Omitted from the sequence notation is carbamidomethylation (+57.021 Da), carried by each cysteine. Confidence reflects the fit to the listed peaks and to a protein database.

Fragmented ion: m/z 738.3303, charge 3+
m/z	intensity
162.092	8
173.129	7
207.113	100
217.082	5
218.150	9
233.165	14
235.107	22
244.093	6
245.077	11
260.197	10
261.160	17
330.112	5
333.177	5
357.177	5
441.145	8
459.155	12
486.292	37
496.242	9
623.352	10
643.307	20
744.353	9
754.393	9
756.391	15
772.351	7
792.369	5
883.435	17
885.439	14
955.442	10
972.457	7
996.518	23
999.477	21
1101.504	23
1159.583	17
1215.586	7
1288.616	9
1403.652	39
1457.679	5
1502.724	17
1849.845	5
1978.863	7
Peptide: SFEDMTVDEYLEMHPELK
Confidence: 99%
Mods: none
Elemental formula: C97H145N21O34S2
Error: -0.6 ppm
Intensity explained: 58%
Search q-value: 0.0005
Protein match: ATP synthase subunit d, mitochondrial (NEMVEDRAFT_v1g191692, A7SNG9)
Observed mass: 2211.969 Da
Fragment assignments:
a2: 207.113
ED-CO internal: 217.082
b2: 235.107
ED internal: 245.077
y2: 260.197
y4: 486.292
y5: 623.352
y6: 754.393
y7: 883.435
y8: 996.518
y9: 1159.583
y10: 1288.616
y11: 1403.652
y12: 1502.724
y15: 1849.845
y16: 1978.863

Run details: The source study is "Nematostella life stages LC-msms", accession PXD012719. The specimen is from Nematostella vectensis. The proteins underwent trypsin digestion. Measured on Q Exactive. Multiply charged fragments may be listed at their singly charged m/z, since the data were charge-deconvoluted.